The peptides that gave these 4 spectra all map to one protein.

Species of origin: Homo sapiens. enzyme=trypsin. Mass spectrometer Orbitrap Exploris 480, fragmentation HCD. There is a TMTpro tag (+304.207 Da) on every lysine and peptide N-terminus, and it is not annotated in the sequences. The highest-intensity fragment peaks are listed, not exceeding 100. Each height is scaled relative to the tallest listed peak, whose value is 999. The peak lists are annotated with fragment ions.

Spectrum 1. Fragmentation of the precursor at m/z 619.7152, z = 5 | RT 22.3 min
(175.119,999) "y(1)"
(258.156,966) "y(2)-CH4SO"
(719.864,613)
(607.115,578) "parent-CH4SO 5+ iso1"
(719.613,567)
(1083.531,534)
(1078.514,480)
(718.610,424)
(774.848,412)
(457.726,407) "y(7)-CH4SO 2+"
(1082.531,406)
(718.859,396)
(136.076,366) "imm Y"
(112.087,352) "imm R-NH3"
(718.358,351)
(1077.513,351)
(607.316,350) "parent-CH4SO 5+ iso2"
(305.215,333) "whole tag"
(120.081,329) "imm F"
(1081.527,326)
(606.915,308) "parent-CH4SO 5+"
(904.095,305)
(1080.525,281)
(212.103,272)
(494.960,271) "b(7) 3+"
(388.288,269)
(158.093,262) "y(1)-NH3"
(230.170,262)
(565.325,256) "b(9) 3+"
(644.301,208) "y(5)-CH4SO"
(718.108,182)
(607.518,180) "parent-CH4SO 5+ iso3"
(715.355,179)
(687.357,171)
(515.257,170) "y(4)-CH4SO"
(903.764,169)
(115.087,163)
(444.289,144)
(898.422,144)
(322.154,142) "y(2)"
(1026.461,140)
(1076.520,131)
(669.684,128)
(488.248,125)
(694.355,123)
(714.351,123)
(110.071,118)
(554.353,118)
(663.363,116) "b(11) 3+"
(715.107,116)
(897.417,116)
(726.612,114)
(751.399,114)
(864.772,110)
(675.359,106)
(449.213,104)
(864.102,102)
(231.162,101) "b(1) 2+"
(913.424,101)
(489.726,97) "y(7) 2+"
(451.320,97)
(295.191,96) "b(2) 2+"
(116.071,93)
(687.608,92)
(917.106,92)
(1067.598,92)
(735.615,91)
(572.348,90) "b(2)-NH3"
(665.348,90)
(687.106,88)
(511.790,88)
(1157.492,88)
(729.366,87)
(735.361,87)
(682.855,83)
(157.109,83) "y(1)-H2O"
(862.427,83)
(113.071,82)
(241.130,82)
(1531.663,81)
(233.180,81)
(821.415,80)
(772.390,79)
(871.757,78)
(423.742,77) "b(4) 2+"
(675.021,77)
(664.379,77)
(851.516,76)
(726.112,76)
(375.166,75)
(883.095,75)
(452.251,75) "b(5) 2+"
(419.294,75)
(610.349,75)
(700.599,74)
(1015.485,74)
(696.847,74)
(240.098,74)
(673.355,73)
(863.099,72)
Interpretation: RQQEGFKPNYMENREQEM(ox)R (prob. 90%); RQQEGFKPNYM(ox)ENREQEMR (prob. 5%)

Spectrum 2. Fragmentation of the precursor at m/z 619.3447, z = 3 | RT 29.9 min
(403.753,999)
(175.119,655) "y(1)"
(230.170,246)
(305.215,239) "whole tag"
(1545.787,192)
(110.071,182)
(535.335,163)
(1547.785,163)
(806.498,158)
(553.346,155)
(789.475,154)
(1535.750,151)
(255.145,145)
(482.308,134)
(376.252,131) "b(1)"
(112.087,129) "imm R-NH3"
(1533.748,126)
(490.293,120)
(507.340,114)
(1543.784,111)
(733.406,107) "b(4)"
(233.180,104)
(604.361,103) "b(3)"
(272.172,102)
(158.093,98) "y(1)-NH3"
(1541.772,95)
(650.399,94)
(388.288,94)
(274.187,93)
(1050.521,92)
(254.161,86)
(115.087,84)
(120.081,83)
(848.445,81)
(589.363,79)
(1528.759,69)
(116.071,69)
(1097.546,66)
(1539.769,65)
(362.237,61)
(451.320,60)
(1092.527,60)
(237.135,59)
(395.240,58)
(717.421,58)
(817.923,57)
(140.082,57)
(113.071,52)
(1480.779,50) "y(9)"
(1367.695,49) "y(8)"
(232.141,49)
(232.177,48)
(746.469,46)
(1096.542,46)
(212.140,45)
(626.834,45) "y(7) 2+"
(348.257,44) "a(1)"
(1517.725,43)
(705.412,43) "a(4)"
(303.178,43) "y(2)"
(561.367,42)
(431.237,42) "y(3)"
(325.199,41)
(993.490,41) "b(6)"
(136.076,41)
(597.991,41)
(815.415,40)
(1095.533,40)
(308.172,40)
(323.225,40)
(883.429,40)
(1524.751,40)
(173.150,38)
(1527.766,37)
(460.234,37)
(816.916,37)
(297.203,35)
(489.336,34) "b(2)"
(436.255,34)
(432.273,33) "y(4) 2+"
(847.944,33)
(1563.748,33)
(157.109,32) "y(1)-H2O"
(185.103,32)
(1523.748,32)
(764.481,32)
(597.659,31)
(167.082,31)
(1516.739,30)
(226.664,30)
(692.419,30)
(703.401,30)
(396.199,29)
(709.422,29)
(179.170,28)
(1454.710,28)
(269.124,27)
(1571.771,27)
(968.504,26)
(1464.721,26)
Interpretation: ALDEMEKQQR (prob. 98%)
Likely interfering peptide: GQVQMSDPRAPIPR, 3+, precursor 619.34. Ions: 272.17 (y(2)); 482.31 (y(4)); 490.29 (b(2)); 553.35 (y(5)); 589.36 (b(3)); 717.42 (b(4)); 806.50 (y(7)); 1050.52 (b(7))

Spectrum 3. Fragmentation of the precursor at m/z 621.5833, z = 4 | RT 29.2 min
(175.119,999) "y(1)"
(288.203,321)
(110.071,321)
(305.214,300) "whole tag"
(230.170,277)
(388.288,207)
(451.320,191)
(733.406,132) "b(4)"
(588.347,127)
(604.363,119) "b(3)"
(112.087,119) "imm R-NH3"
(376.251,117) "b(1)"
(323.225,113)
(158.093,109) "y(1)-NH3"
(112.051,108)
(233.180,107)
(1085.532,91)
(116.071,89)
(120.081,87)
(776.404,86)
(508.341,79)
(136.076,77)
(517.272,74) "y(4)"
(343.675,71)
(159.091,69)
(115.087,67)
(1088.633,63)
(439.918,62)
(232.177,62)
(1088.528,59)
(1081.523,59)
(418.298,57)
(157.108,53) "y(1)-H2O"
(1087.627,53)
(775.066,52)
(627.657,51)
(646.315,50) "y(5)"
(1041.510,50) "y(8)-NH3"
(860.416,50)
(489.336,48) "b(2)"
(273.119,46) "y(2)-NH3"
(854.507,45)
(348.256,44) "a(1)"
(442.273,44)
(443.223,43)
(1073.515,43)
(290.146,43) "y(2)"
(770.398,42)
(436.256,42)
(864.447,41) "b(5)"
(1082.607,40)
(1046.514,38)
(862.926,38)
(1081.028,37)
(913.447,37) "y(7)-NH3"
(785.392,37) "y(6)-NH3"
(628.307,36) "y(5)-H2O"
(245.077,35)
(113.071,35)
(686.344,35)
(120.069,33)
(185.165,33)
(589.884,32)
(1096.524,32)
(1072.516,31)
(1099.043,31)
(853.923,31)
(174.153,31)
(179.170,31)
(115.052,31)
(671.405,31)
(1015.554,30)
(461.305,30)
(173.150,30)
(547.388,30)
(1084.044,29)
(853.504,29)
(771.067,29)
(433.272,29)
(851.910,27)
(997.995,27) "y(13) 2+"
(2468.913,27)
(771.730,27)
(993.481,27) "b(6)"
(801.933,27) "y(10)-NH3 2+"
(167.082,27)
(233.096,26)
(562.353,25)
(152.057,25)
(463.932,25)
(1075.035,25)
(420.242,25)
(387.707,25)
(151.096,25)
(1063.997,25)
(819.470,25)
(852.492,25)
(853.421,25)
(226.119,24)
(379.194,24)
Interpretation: ALDEMEKQQREQVDR (prob. 99%)

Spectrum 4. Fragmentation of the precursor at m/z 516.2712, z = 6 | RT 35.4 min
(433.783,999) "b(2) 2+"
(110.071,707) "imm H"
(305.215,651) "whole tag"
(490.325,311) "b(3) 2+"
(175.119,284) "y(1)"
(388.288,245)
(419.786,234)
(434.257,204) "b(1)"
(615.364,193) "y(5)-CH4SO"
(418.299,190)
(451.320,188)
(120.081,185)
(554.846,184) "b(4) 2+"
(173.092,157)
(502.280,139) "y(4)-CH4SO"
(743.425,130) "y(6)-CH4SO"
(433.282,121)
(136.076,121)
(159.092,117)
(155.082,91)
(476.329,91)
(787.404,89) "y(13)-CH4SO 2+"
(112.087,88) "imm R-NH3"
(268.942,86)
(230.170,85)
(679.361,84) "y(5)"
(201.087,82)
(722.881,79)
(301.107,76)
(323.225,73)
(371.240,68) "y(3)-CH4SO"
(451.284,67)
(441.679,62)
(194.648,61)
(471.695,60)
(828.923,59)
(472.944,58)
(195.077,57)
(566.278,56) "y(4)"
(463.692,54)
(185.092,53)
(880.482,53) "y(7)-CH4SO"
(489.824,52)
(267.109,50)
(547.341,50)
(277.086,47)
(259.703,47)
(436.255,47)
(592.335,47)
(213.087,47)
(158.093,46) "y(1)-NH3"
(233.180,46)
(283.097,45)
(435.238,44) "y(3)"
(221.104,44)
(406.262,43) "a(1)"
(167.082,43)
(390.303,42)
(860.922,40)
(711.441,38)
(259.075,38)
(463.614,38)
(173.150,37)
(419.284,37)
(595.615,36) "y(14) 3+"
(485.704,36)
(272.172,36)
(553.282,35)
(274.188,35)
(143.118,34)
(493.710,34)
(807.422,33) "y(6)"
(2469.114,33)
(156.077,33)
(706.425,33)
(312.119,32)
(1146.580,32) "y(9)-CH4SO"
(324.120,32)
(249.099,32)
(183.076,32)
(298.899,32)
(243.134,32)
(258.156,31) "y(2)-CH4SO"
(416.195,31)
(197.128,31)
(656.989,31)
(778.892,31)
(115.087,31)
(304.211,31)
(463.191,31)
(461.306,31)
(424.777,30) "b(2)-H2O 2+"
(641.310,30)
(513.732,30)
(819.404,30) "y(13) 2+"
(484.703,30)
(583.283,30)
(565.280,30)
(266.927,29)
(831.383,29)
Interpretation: EKLEAEM(ox)EAARHEHQLMLM(ox)R (prob. 90%); EKLEAEM(ox)EAARHEHQLM(ox)LMR (prob. 5%)

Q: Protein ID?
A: Paraspeckle component 1 (PSPC1, Q8WXF1).

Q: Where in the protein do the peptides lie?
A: ALDEMEKQQR (281-290), ALDEMEKQQREQVDR (281-295), EKLEAEMEAARHEHQLMLMR (302-321), RQQEGFKPNYMENREQEMR (374-392).

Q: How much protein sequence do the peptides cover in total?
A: 10% of the sequence (54 out of 523 residues).